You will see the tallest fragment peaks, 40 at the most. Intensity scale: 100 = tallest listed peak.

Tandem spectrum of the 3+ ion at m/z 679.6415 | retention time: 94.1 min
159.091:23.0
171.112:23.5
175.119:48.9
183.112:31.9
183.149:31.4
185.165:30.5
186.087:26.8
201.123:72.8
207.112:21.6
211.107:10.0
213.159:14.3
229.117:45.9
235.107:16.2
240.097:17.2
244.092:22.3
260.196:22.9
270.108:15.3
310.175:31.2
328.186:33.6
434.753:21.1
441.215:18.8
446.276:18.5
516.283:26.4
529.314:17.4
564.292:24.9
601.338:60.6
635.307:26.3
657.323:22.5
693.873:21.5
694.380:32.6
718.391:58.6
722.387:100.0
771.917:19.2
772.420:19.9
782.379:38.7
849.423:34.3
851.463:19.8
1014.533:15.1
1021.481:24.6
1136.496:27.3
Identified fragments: y2 +LK at 260.20 | y3 +W at 446.28 | y6 +GNT at 718.39 | y7 +M at 849.42 | y9 +GD at 1021.48 | y10 +D at 1136.50 | b2 +EV at 229.12 | b3 +V at 328.19 | y4-H2O at 529.31 | b2-H2O at 211.11 | b3-H2O at 310.18 | b4-H2O at 441.22 | a2 at 201.12 | immonium W at 159.09
Likeliest peptide: EVVMANEQDGDMGNTWLK, 0.90
PTMs: none
Formula: C85H133N23O31S2
Organism: Ruegeria pomeroyi
Precursor neutral mass: 2035.903 Da
Residues whose order the peaks leave open: E1-V2, M4-Q8, G10-D11, G13-T15, L17-K18

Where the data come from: The study's record names Alteromonas macleodii and Ruegeria pomeroyi DSS-3. Experimental condition: strain: DSS-3; material: cells; medium: acetate. Digestion of the proteins employed trypsin. These spectra were measured on Orbitrap Fusion.